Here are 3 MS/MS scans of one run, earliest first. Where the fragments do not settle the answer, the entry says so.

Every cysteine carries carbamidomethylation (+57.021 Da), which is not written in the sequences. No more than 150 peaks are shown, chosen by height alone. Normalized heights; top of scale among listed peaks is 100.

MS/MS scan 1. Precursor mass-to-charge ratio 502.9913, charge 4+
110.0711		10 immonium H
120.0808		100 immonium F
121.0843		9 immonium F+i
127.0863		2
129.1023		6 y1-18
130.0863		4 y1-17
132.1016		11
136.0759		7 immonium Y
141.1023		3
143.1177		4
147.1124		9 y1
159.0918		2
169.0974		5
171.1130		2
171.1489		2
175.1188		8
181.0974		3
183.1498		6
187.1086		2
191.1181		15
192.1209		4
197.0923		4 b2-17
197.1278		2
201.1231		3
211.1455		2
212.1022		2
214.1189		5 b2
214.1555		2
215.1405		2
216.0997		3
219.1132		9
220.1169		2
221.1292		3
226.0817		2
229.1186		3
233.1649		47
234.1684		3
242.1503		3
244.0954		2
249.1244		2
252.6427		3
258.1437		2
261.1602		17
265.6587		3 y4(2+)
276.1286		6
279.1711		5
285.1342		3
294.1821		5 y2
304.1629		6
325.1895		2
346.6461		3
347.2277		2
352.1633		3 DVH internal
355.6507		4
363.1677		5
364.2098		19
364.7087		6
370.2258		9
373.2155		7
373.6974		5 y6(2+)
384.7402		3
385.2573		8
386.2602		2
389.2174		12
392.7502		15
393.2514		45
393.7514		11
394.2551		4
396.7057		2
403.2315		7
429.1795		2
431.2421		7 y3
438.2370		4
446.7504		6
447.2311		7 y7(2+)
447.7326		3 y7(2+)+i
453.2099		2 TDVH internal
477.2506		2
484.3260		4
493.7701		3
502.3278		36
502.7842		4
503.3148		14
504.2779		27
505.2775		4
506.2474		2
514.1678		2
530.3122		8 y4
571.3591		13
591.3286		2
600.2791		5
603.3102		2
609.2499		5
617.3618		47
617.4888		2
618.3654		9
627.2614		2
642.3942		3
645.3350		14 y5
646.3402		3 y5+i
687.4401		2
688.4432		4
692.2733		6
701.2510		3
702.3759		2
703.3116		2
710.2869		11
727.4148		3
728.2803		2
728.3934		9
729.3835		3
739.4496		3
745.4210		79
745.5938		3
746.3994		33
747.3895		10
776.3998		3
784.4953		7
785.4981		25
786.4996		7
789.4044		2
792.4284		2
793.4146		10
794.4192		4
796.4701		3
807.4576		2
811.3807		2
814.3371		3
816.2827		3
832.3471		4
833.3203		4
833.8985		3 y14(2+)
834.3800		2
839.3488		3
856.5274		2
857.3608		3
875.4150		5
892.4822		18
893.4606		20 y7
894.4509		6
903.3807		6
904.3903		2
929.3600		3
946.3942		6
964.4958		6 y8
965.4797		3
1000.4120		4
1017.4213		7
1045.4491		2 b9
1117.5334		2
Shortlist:
1) VNESSHYDLAFTDVHFK: high
Protein's organism: Mus musculus

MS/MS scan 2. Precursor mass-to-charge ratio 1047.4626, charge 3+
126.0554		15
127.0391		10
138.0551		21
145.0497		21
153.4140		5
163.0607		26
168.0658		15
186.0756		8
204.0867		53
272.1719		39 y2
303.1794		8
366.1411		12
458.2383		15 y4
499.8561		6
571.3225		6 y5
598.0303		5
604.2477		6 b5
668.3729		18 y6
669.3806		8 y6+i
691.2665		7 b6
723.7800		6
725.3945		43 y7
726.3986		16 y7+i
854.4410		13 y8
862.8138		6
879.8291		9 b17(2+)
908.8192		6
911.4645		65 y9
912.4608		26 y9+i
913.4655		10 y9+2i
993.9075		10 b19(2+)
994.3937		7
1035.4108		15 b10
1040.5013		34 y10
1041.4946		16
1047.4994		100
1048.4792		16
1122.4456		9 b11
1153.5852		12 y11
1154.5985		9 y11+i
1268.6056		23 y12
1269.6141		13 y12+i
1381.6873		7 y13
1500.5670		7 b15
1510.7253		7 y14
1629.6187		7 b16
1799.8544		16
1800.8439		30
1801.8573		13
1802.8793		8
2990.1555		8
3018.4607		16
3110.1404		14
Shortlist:
1) SEHSYSESGASGSSFEELDLEGEGPLGEPR selected as M+1: high
Protein's organism: Mus musculus

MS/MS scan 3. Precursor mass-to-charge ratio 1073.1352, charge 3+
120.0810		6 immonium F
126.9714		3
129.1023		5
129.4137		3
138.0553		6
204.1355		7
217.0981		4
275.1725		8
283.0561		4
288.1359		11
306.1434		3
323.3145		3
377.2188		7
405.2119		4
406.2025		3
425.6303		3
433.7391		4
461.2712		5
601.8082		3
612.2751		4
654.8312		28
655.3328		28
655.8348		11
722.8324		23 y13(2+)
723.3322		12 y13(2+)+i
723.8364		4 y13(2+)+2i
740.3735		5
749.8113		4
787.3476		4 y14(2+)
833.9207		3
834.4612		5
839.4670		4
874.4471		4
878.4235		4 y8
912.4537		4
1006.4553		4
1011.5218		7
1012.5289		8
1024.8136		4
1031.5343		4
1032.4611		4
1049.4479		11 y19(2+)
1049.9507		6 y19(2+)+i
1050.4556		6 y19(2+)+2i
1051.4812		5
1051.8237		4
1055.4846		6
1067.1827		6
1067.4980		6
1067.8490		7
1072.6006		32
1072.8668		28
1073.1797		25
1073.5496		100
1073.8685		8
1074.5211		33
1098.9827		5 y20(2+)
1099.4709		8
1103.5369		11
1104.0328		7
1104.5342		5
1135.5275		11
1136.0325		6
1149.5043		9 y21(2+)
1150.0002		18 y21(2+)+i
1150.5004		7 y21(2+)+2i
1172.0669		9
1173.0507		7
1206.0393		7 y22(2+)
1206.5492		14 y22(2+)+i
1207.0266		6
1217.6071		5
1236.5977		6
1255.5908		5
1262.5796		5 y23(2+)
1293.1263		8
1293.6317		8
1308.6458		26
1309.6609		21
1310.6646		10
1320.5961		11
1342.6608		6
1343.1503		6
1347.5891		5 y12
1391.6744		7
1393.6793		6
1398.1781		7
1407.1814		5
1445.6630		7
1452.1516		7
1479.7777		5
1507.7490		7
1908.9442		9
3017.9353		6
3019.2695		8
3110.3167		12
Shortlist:
1) DNSDFDLLTVSETANEPPQDEGNSFNSPR with a sodium ion in place of a proton (+21.982 Da); the site is not settled: low

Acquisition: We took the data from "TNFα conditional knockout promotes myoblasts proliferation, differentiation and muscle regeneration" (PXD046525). Organism: Mus musculus. The study asks how loss of TNFα in muscle affects myoblast differentiation and which proteins in the TNFα pathway change. Primary myoblasts from floxed control and TNFα conditional knockout mice were differentiated for 2 days, and their nuclear and cytoplasmic proteins were profiled separately. Nuclear/cytoplasmic protein kit extraction, sonication, acetone precipitation, trypsin digestion, DTT/IAA; nanoLC (EASY-nLC 1200, 25 cm C18, 90 min gradient) on Orbitrap Exploris 480 with FAIMS (-45/-65 V), DDA top-25 HCD. Conditions of this sample: material: primary myoblasts; genotype: floxed control (Tnf flox); time: 2 days differentiation; extract: cytoplasmic protein fraction. Protein digestion was performed with trypsin. Data were collected with HCD fragmentation on Orbitrap Exploris 480.